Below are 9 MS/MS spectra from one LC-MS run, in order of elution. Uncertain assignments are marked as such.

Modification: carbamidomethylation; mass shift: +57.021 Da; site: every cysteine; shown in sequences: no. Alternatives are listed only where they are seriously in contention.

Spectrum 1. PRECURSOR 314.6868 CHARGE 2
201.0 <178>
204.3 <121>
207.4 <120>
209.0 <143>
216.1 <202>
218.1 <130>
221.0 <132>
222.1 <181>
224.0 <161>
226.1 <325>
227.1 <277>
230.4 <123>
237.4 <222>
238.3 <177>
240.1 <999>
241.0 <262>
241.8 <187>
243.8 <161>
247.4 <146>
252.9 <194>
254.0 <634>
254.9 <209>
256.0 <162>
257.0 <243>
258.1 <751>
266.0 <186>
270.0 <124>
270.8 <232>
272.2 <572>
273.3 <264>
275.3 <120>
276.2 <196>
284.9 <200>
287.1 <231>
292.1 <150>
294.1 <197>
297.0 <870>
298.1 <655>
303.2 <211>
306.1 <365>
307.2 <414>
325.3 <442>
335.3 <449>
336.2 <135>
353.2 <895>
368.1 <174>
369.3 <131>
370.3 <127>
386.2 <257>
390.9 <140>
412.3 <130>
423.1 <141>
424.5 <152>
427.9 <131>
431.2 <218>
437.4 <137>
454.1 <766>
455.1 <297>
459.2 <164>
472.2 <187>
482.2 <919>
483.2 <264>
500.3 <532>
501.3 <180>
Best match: not identified

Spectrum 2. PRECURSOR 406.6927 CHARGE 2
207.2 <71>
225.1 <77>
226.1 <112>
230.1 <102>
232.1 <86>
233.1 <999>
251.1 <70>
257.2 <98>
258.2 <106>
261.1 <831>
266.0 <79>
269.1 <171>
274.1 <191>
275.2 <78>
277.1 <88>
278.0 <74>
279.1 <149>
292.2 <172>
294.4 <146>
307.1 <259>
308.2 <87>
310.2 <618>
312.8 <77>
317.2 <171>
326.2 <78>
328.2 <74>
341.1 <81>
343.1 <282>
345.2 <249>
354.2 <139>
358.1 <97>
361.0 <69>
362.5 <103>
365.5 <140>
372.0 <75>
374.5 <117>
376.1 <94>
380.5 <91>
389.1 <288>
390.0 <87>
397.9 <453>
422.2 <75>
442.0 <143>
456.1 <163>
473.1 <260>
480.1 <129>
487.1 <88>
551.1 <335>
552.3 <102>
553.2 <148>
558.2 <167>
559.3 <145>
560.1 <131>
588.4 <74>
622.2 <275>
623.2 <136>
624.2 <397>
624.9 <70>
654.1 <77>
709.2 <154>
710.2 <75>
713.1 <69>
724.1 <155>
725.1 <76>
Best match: ASTEYNK (prob. 35%)
Interpreted peaks:
207.2 <71> "unknown"
225.1 <77> "unknown"
226.1 <112> "unknown"
230.1 <102> "unknown"
232.1 <86> "a3"
233.1 <999> "unknown"
251.1 <70> "unknown"
257.2 <98> "unknown"
258.2 <106> "unknown"
261.1 <831> "y2"
266.0 <79> "unknown"
269.1 <171> "unknown"
274.1 <191> "unknown"
275.2 <78> "unknown"
277.1 <88> "unknown"
278.0 <74> "unknown"
279.1 <149> "unknown"
292.2 <172> "unknown"
294.4 <146> "unknown"
307.1 <259> "unknown"
308.2 <87> "unknown"
310.2 <618> "unknown"
312.8 <77> "unknown"
317.2 <171> "unknown"
326.2 <78> "unknown"
328.2 <74> "unknown"
341.1 <81> "unknown"
343.1 <282> "unknown"
345.2 <249> "unknown"
354.2 <139> "unknown"
358.1 <97> "unknown"
361.0 <69> "a4"
362.5 <103> "unknown"
365.5 <140> "unknown"
372.0 <75> "unknown"
374.5 <117> "unknown"
376.1 <94> "unknown"
380.5 <91> "unknown"
389.1 <288> "b4"
390.0 <87> "b4 isotope"
397.9 <453> "parent-H2O^2+"
422.2 <75> "unknown"
442.0 <143> "unknown"
456.1 <163> "unknown"
473.1 <260> "unknown"
480.1 <129> "unknown"
487.1 <88> "unknown"
551.1 <335> "unknown"
552.3 <102> "unknown"
553.2 <148> "y4"
558.2 <167> "unknown"
559.3 <145> "unknown"
560.1 <131> "unknown"
588.4 <74> "unknown"
622.2 <275> "unknown"
623.2 <136> "unknown"
624.2 <397> "unknown"
624.9 <70> "unknown"
654.1 <77> "y5"
709.2 <154> "unknown"
710.2 <75> "unknown"
713.1 <69> "unknown"
724.1 <155> "unknown"
725.1 <76> "unknown"

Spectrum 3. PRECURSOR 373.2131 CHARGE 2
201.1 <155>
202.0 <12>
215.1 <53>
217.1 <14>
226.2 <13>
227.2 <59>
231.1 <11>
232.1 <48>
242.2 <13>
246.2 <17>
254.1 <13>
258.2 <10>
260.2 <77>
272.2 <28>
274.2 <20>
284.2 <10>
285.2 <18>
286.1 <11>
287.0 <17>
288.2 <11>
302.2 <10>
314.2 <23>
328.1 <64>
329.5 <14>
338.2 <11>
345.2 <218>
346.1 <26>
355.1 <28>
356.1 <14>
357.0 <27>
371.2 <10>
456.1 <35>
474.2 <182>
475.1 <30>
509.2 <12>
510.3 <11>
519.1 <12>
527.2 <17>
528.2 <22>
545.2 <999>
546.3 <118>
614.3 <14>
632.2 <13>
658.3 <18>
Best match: SLAELGR (prob. 90%)
Source protein: NAD-dependent malic enzyme 1 (mleA, P54572)
Interpreted peaks:
201.1 <155> "b2"
202.0 <12> "unknown"
215.1 <53> "y2-NH3"
217.1 <14> "unknown"
226.2 <13> "unknown"
227.2 <59> "unknown"
231.1 <11> "unknown"
232.1 <48> "y2"
242.2 <13> "unknown"
246.2 <17> "unknown"
254.1 <13> "unknown"
258.2 <10> "unknown"
260.2 <77> "unknown"
272.2 <28> "b3"
274.2 <20> "unknown"
284.2 <10> "unknown"
285.2 <18> "unknown"
286.1 <11> "unknown"
287.0 <17> "unknown"
288.2 <11> "unknown"
302.2 <10> "unknown"
314.2 <23> "unknown"
328.1 <64> "y3-NH3"
329.5 <14> "unknown"
338.2 <11> "unknown"
345.2 <218> "y3"
346.1 <26> "unknown"
355.1 <28> "unknown"
356.1 <14> "unknown"
357.0 <27> "unknown"
371.2 <10> "unknown"
456.1 <35> "unknown"
474.2 <182> "y4"
475.1 <30> "y4 isotope"
509.2 <12> "unknown"
510.3 <11> "unknown"
519.1 <12> "unknown"
527.2 <17> "unknown"
528.2 <22> "y5-NH3"
545.2 <999> "y5"
546.3 <118> "y5 isotope"
614.3 <14> "unknown"
632.2 <13> "unknown"
658.3 <18> "unknown"

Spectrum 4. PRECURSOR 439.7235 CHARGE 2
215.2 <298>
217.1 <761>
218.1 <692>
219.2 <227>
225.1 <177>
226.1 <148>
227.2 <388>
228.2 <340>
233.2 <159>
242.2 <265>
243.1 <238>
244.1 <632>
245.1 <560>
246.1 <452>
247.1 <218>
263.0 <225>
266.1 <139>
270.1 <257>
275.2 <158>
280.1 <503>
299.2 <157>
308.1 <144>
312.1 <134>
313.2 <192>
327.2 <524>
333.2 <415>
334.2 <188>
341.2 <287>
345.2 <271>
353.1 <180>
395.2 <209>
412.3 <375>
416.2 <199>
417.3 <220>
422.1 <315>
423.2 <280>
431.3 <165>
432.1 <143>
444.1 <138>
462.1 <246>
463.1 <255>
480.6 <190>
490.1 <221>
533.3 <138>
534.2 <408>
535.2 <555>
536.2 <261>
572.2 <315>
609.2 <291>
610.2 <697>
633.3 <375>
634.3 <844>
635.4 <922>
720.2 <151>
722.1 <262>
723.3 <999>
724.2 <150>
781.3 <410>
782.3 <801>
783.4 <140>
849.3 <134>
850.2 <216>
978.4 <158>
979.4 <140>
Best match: unidentified

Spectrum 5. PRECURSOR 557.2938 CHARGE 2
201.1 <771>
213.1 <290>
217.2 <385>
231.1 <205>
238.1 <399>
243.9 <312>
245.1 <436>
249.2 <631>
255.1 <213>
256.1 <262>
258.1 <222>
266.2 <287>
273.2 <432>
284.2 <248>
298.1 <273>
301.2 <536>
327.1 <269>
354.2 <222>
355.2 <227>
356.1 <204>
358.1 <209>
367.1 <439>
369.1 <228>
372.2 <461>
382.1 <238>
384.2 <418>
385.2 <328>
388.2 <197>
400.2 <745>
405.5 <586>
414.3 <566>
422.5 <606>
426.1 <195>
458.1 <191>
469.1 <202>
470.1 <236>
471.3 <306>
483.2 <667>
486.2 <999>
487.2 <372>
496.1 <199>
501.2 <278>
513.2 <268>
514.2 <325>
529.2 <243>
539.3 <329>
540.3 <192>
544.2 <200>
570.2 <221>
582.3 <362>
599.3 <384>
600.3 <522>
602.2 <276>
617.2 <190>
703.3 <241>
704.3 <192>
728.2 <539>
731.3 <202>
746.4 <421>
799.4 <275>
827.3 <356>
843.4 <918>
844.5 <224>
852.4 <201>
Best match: (ac)-MPNKSKPNR (prob. 40%)
Interpreted peaks:
201.1 <771> "unknown"
213.1 <290> "unknown"
217.2 <385> "unknown"
231.1 <205> "unknown"
238.1 <399> "unknown"
243.9 <312> "unknown"
245.1 <436> "unknown"
249.2 <631> "unknown"
255.1 <213> "unknown"
256.1 <262> "unknown"
258.1 <222> "unknown"
266.2 <287> "unknown"
273.2 <432> "unknown"
284.2 <248> "unknown"
298.1 <273> "unknown"
301.2 <536> "unknown"
327.1 <269> "unknown"
354.2 <222> "unknown"
355.2 <227> "unknown"
356.1 <204> "unknown"
358.1 <209> "unknown"
367.1 <439> "b3-H2O"
369.1 <228> "y3-NH3"
372.2 <461> "unknown"
382.1 <238> "unknown"
384.2 <418> "unknown"
385.2 <328> "unknown"
388.2 <197> "unknown"
400.2 <745> "unknown"
405.5 <586> "unknown"
414.3 <566> "unknown"
422.5 <606> "y7^2+"
426.1 <195> "unknown"
458.1 <191> "unknown"
469.1 <202> "unknown"
470.1 <236> "unknown"
471.3 <306> "unknown"
483.2 <667> "unknown"
486.2 <999> "unknown"
487.2 <372> "unknown"
496.1 <199> "unknown"
501.2 <278> "unknown"
513.2 <268> "b4"
514.2 <325> "y4"
529.2 <243> "unknown"
539.3 <329> "unknown"
540.3 <192> "unknown"
544.2 <200> "unknown"
570.2 <221> "unknown"
582.3 <362> "unknown"
599.3 <384> "unknown"
600.3 <522> "b5"
602.2 <276> "unknown"
617.2 <190> "unknown"
703.3 <241> "unknown"
704.3 <192> "unknown"
728.2 <539> "b6"
731.3 <202> "unknown"
746.4 <421> "unknown"
799.4 <275> "unknown"
827.3 <356> "unknown"
843.4 <918> "y7"
844.5 <224> "y7 isotope"
852.4 <201> "unknown"

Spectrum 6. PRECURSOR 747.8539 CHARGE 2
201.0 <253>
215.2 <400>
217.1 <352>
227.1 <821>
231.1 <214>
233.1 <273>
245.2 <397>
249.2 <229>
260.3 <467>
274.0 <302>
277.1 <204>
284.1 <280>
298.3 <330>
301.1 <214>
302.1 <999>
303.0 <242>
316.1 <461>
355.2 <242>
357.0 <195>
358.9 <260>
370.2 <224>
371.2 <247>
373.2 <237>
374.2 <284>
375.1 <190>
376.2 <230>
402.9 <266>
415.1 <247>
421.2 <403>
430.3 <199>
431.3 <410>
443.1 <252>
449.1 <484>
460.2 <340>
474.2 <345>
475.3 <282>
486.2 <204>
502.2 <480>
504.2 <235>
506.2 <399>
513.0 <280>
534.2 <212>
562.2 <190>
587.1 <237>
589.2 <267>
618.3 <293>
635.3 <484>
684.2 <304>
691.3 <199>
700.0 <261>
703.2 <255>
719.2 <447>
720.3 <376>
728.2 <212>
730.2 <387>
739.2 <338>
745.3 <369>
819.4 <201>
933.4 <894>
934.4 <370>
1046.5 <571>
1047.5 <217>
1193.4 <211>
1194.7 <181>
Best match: RSESSNNMGTGNIK (prob. 85%)
Source protein: Ribonuclease YeeF family protein (J5227_21715, A0A8I2BAV0)
Interpreted peaks:
201.0 <253> "unknown"
215.2 <400> "unknown"
217.1 <352> "unknown"
227.1 <821> "b2-NH3"
231.1 <214> "unknown"
233.1 <273> "unknown"
245.2 <397> "unknown"
249.2 <229> "unknown"
260.3 <467> "y2"
274.0 <302> "unknown"
277.1 <204> "unknown"
284.1 <280> "unknown"
298.3 <330> "unknown"
301.1 <214> "unknown"
302.1 <999> "unknown"
303.0 <242> "unknown"
316.1 <461> "unknown"
355.2 <242> "b3-H2O"
357.0 <195> "unknown"
358.9 <260> "unknown"
370.2 <224> "unknown"
371.2 <247> "unknown"
373.2 <237> "b3"
374.2 <284> "y3"
375.1 <190> "unknown"
376.2 <230> "unknown"
402.9 <266> "unknown"
415.1 <247> "unknown"
421.2 <403> "unknown"
430.3 <199> "unknown"
431.3 <410> "y4"
443.1 <252> "b4-NH3"
449.1 <484> "unknown"
460.2 <340> "b4"
474.2 <345> "unknown"
475.3 <282> "unknown"
486.2 <204> "unknown"
502.2 <480> "unknown"
504.2 <235> "unknown"
506.2 <399> "unknown"
513.0 <280> "unknown"
534.2 <212> "unknown"
562.2 <190> "unknown"
587.1 <237> "unknown"
589.2 <267> "y6"
618.3 <293> "unknown"
635.3 <484> "unknown"
684.2 <304> "unknown"
691.3 <199> "unknown"
700.0 <261> "unknown"
703.2 <255> "unknown"
719.2 <447> "unknown"
720.3 <376> "unknown"
728.2 <212> "unknown"
730.2 <387> "unknown"
739.2 <338> "parent-H2O^2+"
745.3 <369> "unknown"
819.4 <201> "unknown"
933.4 <894> "unknown"
934.4 <370> "unknown"
1046.5 <571> "b10-H2O"
1047.5 <217> "b10-H2O isotope"
1193.4 <211> "unknown"
1194.7 <181> "unknown"

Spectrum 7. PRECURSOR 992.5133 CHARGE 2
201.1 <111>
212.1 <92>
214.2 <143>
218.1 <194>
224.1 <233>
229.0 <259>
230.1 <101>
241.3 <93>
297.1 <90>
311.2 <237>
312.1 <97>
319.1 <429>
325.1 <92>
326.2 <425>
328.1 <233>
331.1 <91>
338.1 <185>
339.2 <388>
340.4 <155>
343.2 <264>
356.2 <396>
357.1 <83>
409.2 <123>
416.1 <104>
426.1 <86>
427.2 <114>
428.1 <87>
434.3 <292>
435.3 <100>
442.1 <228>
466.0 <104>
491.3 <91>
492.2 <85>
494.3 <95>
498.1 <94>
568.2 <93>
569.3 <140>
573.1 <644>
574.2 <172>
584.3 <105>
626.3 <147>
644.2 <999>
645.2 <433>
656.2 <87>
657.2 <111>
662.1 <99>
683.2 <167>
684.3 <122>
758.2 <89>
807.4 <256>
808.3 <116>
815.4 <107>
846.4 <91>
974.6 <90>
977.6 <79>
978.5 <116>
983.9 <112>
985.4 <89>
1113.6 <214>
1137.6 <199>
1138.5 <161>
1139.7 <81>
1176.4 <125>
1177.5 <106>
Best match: none found

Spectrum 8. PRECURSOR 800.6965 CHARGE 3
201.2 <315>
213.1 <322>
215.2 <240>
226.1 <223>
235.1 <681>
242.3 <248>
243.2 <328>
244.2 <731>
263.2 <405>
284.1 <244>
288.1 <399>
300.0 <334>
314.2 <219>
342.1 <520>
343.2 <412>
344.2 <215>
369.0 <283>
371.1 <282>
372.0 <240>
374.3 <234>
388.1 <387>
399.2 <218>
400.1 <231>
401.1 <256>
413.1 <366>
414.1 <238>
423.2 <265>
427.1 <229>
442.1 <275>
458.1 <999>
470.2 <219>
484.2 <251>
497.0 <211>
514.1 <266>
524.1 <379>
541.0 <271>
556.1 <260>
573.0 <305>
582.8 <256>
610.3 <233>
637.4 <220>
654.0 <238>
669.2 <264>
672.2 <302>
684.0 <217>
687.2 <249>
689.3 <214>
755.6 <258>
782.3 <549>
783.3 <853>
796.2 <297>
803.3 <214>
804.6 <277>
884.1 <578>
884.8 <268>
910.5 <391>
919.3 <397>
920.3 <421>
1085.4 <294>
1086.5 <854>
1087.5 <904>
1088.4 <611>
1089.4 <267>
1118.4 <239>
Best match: no confident match

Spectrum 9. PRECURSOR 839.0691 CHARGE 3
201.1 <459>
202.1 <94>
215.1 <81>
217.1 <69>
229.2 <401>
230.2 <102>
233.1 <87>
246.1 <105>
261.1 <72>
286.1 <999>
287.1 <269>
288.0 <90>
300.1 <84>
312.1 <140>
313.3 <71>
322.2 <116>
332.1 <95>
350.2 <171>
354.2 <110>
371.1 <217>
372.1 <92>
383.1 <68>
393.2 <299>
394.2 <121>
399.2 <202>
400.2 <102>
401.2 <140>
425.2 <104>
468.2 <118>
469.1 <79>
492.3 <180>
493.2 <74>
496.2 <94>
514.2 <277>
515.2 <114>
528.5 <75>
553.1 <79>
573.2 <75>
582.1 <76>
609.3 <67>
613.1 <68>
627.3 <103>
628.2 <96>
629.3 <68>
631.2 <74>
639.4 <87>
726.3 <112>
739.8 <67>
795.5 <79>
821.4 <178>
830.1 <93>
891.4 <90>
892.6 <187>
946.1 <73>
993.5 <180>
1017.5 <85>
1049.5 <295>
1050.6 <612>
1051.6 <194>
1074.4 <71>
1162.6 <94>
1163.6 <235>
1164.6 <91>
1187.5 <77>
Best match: none found

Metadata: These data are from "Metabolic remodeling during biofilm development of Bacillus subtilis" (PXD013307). Biological source: Bacillus subtilis subsp. subtilis NCIB 3610 = ATCC 6051 = DSM 10. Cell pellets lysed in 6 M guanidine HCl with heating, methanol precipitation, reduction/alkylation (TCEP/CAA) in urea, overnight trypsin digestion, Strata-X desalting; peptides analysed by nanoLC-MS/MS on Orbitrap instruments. Digestion enzyme: trypsin. The method of fragmentation was HCD. Fragment tolerance: 0.5 m/z.